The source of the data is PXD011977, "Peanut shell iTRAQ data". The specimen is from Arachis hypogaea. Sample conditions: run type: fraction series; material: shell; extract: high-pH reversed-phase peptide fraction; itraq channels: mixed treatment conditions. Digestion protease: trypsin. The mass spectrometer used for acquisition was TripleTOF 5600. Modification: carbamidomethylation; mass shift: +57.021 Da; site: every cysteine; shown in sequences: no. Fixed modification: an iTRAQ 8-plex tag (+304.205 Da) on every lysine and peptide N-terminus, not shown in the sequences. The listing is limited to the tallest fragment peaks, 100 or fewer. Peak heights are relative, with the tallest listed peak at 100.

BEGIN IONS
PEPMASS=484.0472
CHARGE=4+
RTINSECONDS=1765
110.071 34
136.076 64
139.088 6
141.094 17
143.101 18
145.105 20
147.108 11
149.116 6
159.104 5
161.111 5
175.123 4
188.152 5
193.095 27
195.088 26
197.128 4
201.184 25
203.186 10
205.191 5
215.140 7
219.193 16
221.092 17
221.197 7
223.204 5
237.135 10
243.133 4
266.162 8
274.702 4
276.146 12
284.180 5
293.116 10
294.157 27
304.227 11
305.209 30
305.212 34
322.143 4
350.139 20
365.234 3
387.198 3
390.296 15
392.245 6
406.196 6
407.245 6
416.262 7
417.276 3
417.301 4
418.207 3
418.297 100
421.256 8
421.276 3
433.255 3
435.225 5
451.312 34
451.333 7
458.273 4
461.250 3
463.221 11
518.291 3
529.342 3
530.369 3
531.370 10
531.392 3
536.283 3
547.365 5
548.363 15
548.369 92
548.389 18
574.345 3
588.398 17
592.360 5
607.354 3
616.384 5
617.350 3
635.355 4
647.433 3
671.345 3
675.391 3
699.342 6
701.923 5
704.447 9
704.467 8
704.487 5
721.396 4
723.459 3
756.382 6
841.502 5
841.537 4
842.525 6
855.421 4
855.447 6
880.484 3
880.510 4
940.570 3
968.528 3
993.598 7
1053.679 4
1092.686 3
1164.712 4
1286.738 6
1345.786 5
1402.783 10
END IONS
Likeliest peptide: ILGYELVHGVPK [0.99]
Chemical formula: C77[13C]14H149N21[15N]2O22; Calculated mass: 1932.1658 Da; Intensity explained: 46%; Backbone bonds with an ion: 10 of 11; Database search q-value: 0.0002; Observed mass: 1932.160 Da
Fragment assignments:
* 451.312 = y1
* 548.369 = y2
* 647.433 = y3
* 704.467 = y4
* 421.256 = y5^2+
* 940.570 = y6
* 1053.679 = y7
* 1345.786 = y9
* 1402.783 = y10
* 418.297 = b1
* 588.398 = b3
* 880.510 = b5
* 993.598 = b6
* 1286.738 = b9
* 1164.712 = y8-H2O
* 390.296 = a1
* 294.157 = int VHG
* 406.196 = int YEL
* 463.221 = int LGYE
* 110.071 = imm. H
* 136.076 = imm. Y
* 305.212 = tag ion